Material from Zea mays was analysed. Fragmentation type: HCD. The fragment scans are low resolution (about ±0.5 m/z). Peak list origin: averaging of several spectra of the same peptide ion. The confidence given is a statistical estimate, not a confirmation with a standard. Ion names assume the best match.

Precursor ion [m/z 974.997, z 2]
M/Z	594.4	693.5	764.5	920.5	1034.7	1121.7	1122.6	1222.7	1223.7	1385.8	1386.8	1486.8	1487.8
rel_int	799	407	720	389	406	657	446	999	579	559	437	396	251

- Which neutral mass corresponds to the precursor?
  By the relation M = (m/z − 1.00728) × 2, M is 1947.979 Da.

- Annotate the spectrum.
  594.4	y6
693.5	y7
764.5	y8
920.5	y10
1034.7	y11
1121.7	y12
1122.6	y12 13C
1222.7	y13
1223.7	y13 13C
1385.8	y14
1386.8	y14 13C
1486.8	y15
1487.8	y15 13C

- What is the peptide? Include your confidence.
  #1 FTLTTYTSNGVAVTASSTK (confidence 0.99)

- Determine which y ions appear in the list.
  y6, y7, y8, y10, y11, y12, y13, y14 and y15.

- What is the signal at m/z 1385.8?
  The peak at m/z 1385.8 is the ion y14, which here means the last 14 residues (YTSNGVAVTASSTK), charge 1+.